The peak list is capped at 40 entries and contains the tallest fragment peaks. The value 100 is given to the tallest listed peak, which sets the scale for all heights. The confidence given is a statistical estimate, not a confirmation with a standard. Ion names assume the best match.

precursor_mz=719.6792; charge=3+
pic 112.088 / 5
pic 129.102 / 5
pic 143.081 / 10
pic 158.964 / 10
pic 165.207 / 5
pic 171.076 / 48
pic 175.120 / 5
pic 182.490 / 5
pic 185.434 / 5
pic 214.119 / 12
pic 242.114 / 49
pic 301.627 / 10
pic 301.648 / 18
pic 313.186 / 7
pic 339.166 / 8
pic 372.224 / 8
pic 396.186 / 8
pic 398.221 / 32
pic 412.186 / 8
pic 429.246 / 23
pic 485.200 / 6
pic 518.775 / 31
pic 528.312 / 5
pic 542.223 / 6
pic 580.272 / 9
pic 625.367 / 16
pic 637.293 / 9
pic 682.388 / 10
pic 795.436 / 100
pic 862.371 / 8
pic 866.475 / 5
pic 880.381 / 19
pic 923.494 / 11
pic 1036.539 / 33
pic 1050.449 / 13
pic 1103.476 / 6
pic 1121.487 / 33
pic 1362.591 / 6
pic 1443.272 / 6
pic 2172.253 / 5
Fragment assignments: y1-H2O at 129.102, int GP[Oxidation]-CO at 143.081, int GP[Oxidation] at 171.076, int GP[Oxidation]A at 242.114, y7++ at 313.186, int P[Oxidation]AGP at 339.166, y4 at 372.224, y9++ at 398.221, int P[Oxidation]GAP[Oxidation]G at 412.186, y5 at 429.246, b6 at 485.200, y12++ at 518.775, y6 at 528.312, b7 at 542.223, y7 at 625.367, y8 at 682.388, y9 at 795.436, b11-H2O at 862.371, y10 at 866.475, b11 at 880.381, y11 at 923.494, y12 at 1036.539, b13 at 1050.449, b14-H2O at 1103.476, b14 at 1121.487, b17 at 1362.591
Top hit: GEGGP[Oxidation]AGPP[Oxidation]GAP[Oxidation]GAP[Oxidation]GAP[Oxidation]GPVGPAGK
Conf.: 0.70

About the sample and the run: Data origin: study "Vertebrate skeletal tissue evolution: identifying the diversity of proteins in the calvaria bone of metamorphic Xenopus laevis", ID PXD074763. Taxonomy: Xenopus laevis. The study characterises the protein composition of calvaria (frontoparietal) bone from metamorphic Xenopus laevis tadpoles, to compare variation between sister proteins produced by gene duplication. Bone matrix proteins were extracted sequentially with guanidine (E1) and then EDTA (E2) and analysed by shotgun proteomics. Sample details: material: calvaria bone (frontoparietal); time: stage NF60 (metamorphic tadpole). The sample was digested using trypsin. For these measurements the instrument was Q Exactive HF-X and fragmentation was done by HCD.